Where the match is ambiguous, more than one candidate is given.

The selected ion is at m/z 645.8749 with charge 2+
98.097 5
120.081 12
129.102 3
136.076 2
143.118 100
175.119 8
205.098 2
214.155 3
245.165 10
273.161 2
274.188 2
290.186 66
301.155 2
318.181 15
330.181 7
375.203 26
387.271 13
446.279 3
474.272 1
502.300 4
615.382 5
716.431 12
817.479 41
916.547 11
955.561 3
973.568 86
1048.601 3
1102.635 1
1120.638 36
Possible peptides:
#1 [Carbamidomethyl]-LFGVTTLDIVR 0.70
Peak assignments: {"immonium F": 120.08, "a_1": 143.12, "y_1": 175.12, "int(FG)": 205.10, "y_2": 274.19, "a_2": 290.19, "b_2": 318.18, "b_3": 375.20, "y_3": 387.27, "a_4": 446.28, "b_4": 474.27, "y_4": 502.30, "y_5": 615.38, "y_6": 716.43, "y_7": 817.48, "y_8": 916.55, "y_9-H2O": 955.56, "y_9": 973.57, "y_10-H2O": 1102.64, "y_10": 1120.64}

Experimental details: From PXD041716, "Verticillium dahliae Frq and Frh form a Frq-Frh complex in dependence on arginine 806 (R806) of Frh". In terms of species, the sample is from Verticillium dahliae JR2. Protein cleavage by trypsin. The data come from Q Exactive HF. Fragments with a clear isotope pattern were recalculated as singly charged ions.